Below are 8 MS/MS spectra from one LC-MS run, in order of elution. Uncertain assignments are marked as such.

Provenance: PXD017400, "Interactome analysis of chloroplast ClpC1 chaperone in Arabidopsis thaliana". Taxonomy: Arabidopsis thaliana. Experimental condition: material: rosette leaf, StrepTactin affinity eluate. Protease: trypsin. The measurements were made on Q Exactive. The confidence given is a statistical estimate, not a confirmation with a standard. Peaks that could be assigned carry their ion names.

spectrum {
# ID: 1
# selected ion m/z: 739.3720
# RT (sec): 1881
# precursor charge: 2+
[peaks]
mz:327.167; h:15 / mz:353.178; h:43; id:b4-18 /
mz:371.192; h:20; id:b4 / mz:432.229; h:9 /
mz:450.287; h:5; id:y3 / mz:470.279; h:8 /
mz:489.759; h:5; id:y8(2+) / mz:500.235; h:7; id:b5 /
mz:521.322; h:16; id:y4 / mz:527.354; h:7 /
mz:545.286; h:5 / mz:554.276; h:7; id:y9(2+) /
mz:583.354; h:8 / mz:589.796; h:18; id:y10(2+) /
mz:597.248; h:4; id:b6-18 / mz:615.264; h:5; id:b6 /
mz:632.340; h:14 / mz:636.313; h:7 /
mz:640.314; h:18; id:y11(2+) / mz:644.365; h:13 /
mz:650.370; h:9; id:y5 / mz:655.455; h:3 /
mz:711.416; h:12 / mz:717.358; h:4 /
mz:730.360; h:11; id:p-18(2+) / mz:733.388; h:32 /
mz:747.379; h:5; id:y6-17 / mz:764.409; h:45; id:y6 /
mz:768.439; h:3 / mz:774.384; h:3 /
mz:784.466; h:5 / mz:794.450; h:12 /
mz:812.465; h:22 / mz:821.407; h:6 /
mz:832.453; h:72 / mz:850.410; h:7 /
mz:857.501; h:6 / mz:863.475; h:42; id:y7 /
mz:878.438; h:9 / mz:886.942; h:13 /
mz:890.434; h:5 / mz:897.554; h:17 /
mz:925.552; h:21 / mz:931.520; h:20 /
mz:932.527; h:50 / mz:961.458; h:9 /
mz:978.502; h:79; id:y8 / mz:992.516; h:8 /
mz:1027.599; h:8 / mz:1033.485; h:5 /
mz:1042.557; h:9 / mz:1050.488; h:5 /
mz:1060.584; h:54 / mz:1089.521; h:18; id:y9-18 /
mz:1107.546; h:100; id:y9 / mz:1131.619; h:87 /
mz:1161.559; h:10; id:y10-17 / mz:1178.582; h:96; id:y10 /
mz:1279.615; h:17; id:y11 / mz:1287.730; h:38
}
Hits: {"(fo)-GLTAEDVNEAFRK": "85%", "anything else": "15%"}
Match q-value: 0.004

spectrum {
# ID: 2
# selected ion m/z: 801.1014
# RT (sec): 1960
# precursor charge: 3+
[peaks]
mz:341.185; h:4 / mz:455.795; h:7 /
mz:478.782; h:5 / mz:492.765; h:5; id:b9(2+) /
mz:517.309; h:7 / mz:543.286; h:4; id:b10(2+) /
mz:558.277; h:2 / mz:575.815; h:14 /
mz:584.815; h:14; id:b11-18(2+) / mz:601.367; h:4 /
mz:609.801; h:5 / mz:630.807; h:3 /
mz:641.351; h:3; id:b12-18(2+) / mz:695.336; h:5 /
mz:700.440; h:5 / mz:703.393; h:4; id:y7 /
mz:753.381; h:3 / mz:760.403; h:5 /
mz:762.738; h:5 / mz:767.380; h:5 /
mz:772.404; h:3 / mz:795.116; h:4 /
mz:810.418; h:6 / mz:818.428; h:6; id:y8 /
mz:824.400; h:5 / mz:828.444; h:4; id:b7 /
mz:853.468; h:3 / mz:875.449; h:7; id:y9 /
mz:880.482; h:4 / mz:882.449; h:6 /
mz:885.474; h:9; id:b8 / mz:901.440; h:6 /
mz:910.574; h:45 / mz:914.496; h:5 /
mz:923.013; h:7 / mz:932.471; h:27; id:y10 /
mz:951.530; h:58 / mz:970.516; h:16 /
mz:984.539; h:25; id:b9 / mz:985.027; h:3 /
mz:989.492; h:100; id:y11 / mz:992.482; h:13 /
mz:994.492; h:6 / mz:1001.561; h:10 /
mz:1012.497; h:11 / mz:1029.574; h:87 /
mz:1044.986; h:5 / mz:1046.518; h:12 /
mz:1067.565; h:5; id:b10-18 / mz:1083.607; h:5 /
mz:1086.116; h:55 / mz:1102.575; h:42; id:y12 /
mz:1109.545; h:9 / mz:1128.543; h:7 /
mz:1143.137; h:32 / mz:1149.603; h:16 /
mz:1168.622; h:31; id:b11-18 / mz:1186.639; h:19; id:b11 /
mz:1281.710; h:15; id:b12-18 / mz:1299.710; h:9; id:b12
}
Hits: {"LAELSEK(cam)GVTTIIGGGDSVAAVEK": "20%", "LAELSE(cam)KGVTTIIGGGDSVAAVEK": "5%", "LAE(cam)LSEKGVTTIIGGGDSVAAVEK": "5%", "anything else": "70%"}
The doubt is over which residue is modified.

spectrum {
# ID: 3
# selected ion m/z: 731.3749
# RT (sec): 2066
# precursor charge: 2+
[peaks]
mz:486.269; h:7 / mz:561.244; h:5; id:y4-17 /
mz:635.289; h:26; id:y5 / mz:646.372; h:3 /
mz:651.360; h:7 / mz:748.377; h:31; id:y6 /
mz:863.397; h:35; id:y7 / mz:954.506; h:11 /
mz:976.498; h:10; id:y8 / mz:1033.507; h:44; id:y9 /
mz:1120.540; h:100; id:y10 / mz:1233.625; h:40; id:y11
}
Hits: {"VEISGLDIGW(diox)GQR": "85%", "anything else": "15%"}
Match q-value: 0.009

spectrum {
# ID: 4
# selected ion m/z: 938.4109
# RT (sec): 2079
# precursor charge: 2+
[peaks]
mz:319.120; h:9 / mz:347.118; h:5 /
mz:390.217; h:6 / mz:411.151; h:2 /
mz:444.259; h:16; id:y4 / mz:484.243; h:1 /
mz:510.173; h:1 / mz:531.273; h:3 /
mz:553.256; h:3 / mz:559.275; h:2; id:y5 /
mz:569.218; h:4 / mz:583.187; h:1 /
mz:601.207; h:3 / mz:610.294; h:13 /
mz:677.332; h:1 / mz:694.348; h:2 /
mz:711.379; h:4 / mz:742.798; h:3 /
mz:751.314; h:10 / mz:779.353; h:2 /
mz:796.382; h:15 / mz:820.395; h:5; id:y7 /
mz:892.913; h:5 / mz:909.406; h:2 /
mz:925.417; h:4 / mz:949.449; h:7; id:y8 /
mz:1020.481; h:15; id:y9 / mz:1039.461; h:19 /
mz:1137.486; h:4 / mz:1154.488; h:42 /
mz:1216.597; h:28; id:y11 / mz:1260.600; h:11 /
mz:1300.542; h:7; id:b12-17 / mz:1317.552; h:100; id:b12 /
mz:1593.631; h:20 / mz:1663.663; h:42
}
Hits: {"PEGC(cam)TDPVAENFDPTAR": "60%", "anything else": "40%"}

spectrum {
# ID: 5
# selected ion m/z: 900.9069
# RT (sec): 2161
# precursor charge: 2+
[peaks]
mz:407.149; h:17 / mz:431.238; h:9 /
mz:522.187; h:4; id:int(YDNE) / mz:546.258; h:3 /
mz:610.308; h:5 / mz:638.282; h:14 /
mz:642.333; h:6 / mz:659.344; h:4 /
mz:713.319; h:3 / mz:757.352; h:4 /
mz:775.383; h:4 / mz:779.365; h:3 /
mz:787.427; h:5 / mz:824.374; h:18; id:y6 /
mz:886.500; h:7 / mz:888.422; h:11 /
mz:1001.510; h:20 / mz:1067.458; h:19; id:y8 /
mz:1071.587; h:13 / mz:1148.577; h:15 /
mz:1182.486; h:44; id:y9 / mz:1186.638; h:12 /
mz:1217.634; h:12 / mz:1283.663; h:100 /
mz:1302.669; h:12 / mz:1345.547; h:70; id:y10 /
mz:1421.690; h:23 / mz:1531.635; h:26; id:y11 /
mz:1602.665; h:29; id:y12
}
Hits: {"VVAWYDNEWGYS(fo)QR": "80%", "anything else": "20%"}

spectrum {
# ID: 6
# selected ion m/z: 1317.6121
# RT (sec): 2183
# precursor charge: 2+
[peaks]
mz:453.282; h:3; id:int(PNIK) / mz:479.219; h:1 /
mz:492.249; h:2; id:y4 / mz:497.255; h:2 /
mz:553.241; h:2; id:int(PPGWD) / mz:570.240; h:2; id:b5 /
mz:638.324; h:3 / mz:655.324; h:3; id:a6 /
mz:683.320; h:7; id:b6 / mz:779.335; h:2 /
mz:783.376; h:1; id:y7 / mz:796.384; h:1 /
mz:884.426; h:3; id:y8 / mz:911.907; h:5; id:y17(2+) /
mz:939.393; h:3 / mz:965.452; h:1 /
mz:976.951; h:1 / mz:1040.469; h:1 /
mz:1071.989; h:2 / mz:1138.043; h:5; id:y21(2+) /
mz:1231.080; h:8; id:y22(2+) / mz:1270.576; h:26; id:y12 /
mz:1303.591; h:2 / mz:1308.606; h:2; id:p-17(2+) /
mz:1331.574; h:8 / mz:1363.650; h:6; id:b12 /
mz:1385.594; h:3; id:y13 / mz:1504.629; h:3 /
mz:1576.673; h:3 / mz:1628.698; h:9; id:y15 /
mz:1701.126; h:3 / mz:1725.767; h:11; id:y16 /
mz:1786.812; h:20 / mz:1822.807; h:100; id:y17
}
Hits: {"GDWPNIKPPGWDPSSDTGPHPQFT with an M+1 precursor": "99%"}
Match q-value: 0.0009

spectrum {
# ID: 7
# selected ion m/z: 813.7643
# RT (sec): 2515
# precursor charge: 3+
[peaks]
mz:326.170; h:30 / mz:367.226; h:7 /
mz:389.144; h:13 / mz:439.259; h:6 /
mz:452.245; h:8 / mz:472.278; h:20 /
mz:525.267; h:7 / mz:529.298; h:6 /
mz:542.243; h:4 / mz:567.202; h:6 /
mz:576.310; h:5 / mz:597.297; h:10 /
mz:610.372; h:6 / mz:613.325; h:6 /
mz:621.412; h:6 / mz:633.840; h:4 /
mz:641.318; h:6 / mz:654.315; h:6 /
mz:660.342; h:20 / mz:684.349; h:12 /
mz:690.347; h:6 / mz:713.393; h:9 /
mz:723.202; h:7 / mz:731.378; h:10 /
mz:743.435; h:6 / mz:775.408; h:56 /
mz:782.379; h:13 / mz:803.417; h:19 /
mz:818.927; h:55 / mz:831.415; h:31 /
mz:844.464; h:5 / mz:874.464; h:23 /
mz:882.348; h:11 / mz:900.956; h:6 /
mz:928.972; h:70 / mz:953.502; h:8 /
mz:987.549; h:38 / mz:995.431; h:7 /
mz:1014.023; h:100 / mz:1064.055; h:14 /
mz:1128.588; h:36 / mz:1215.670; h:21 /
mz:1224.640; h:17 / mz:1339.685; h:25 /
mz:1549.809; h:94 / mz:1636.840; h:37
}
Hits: no reliable match

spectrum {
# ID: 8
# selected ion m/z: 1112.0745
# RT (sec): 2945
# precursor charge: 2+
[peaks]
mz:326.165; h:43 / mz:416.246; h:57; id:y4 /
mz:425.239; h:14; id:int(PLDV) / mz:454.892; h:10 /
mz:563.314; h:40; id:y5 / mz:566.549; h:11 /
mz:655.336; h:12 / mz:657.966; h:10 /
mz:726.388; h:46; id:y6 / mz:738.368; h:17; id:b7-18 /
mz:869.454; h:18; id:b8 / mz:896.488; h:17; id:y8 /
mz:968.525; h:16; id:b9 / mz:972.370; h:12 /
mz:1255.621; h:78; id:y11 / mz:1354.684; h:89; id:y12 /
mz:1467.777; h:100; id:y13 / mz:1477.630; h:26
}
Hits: {"TETPLDVLVC(pam)NAAVYFPTAK": "35%", "anything else": "65%"}